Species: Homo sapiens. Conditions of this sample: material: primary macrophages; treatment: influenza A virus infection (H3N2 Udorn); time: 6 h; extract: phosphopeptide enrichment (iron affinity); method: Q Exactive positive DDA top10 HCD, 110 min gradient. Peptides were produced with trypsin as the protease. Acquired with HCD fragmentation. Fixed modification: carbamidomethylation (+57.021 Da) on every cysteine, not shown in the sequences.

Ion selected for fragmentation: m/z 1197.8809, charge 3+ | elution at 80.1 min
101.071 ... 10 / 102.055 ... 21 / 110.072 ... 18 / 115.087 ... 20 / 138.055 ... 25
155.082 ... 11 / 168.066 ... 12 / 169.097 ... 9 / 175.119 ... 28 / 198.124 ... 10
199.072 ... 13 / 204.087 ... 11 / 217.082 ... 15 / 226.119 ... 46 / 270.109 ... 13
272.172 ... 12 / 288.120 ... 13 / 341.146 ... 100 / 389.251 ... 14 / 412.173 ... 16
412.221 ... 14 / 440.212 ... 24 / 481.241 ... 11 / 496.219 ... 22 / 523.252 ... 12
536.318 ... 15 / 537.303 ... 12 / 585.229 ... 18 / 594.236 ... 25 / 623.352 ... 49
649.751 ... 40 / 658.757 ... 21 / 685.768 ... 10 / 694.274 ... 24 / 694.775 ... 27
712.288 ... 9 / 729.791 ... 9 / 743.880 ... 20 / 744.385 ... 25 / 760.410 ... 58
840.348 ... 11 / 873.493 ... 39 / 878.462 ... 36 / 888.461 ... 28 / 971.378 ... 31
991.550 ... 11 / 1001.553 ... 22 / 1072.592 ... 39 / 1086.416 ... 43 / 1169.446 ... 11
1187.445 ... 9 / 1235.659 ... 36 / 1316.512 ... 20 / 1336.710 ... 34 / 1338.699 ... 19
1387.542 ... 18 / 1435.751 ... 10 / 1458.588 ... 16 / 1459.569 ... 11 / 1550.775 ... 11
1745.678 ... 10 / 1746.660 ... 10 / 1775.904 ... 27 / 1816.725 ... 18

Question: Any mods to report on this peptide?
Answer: Yes, list cyclisation to pyroglutamate on the N-terminus.

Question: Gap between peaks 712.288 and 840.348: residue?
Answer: The spacing of 128.060 matches glutamine (Q), whose residue mass is 128.059.

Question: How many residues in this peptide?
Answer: Residue count: 32.

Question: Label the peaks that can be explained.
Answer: 175.119 y1, 389.251 y3, 536.318 y4, 623.352 y5, 760.410 y6, 873.493 y7, 1001.553 y8, 1072.592 y9, 1235.659 y10, 1336.710 y11, 1435.751 y12, 1775.904 y15, 888.461 y15^2, 712.288 b6, 840.348 b7, 971.378 b8, 1086.416 b9, 594.236 b10^2, 1316.512 b11, 658.757 b11^2, 1387.542 b12, 694.274 b12^2, 1458.588 b13, 729.791 b13^2, 1745.678 b16, 1816.725 b17, 1169.446 b10-18, 585.229 b10-18^2, 649.751 b11-18^2, 685.768 b12-17^2, 155.082 a2, 169.097 internal-AP, 198.124 internal-PQ-28, 199.072 internal-DT-18, 217.082 internal-DT, 226.119 internal-PQ, 270.109 internal-ASE-18, 288.120 internal-ASE, 341.146 internal-PQD, 440.212 internal-PQDV, 101.071 immonium Q, 102.055 immonium E, 110.072 immonium H, 694.775 b12^2 iso1

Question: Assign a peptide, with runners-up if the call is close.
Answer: [-17.0265]-QAEEDRQMDTEAAASEAPQDVTYAQLHSFTLR (0.99)

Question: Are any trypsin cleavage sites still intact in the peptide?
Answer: Yes, 1: after R6.